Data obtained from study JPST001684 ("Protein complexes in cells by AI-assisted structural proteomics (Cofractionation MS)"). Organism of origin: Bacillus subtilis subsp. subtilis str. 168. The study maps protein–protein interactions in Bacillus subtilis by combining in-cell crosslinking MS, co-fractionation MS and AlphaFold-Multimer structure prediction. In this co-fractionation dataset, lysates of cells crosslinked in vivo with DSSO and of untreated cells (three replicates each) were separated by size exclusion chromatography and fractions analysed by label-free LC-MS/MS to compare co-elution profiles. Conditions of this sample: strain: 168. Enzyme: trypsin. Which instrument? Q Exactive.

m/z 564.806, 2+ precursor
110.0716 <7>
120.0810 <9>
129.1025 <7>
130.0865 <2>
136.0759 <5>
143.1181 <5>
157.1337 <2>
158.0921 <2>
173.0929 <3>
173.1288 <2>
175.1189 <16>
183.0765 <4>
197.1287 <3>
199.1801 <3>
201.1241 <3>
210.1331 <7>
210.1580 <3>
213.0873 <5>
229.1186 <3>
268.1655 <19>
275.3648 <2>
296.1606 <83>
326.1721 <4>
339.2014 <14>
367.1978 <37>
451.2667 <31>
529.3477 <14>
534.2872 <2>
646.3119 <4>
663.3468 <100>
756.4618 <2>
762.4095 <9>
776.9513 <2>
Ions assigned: y1 +R at 175.12; y3 +LY at 451.27; y5 +PD at 663.35; y6 +V at 762.41; b3 +[Gln->pyro-Glu]-QLA at 296.16; b4 +A at 367.20; y1-NH3 at 158.09; a2 at 197.13; a3 at 268.17; a4 at 339.20; int. DL-CO at 201.12; int. PD at 213.09; int. DL at 229.12; int. PDL at 326.17; imm. Y at 136.08
Putative IDs:
#1 [Gln->pyro-Glu]-QLAAVPDLYR, 0.99
Chemical formula: C52H81N13O15
Matched intensity: 81%
Protein match: Oxygen-independent coproporphyrinogen-III oxidase-like protein HemZ (hemZ, Q796V8)
Protein positions: 157-166
Organism: Bacillus subtilis
Observed mass: 1127.597 Da
Stretches of unproven order: Q1-A3, P6-D7, L8-Y9